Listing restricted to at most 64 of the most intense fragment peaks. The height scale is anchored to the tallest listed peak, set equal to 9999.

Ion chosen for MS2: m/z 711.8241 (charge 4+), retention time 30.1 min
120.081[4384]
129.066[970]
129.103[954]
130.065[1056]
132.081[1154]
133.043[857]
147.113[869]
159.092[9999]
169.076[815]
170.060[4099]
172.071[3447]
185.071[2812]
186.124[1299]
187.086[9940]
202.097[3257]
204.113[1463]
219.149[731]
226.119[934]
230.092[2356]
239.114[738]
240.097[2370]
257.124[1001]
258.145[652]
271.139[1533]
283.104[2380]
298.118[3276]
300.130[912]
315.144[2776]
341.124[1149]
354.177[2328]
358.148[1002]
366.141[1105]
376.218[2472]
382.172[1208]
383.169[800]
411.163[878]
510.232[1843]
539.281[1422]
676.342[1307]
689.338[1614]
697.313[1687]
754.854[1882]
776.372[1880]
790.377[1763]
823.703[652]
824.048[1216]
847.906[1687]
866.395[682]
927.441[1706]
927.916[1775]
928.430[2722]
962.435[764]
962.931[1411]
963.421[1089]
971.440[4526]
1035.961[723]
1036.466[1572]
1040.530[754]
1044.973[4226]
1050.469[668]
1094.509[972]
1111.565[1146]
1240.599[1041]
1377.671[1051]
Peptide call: no confident match

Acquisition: Material from Homo sapiens was analysed. Enzyme: trypsin. The instrument in this experiment was Q Exactive HF; ions were fragmented by HCD.